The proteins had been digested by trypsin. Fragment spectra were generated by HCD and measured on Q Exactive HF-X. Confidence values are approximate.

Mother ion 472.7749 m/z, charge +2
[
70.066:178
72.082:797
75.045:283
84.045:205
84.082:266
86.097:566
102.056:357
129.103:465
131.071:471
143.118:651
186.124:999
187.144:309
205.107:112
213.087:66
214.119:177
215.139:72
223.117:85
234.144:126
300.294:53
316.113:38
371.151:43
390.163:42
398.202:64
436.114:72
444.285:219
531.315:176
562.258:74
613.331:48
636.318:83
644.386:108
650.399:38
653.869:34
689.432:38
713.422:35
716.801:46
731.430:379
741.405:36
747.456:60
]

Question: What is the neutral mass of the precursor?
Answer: Using (m/z − 1.00728) × 2, the mass is 943.535 Da.

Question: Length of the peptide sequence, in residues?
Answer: Length: 9 residues.

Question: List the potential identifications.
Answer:
  NVSISPISK (0.99)

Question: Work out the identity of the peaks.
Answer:
70.066: P immonium
72.082: V immonium
84.082: K-NH3 immonium
86.097: L/I immonium
129.103: y1-H2O
186.124: a2
214.119: b2
234.144: y2
444.285: y4
531.315: y5
713.422: y7-H2O
731.430: y7

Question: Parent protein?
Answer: Uncharacterized protein (PF3D7_1013300, Q8IJR2), residues 233 to 241.

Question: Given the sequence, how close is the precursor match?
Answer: The theoretical m/z is 472.7742, which gives an error of +1.5 ppm.